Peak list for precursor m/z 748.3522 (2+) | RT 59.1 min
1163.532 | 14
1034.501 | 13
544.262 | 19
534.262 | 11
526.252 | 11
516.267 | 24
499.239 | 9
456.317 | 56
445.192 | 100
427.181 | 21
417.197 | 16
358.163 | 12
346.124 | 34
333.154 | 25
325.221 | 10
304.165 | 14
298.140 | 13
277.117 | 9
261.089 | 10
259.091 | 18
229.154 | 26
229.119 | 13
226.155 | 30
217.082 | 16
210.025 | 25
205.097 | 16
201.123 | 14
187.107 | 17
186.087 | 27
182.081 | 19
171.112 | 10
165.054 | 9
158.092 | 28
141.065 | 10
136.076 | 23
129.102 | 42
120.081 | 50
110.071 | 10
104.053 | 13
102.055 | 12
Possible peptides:
  NAFEDSSSSDPKVL 90%
Calculated mass: 1494.6838 Da
Matched intensity: 28%
Cleavages seen: 4 of 13
Source protein: E3 ubiquitin-protein ligase TRIM22 (TRIM22, Q8IYM9)
Position in protein: 419-432
Species: Homo sapiens
Measured neutral mass: 1494.690 Da
Order not fixed by the main ion series: N1-A2, D5-D10, P11-L14
Identified fragments:
y4	456.317
imm. F	120.081
a2	158.092
b2	186.087
b3	333.154
y11	1163.532
y10	1034.501
imm. E	102.055
internal-PKV	325.221

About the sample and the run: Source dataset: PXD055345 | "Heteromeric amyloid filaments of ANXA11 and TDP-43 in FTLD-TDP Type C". Sample species: Homo sapiens. Conditions of this sample: material: prefrontal cortex, sarkosyl-insoluble filament extract; clinical group: FTLD-TDP type C; extract: sarkosyl-insoluble, chymotrypsin digest; fraction: 1. The protease here was chymotrypsin. Peptides were fragmented with HCD and the spectra were recorded on Q Exactive Plus.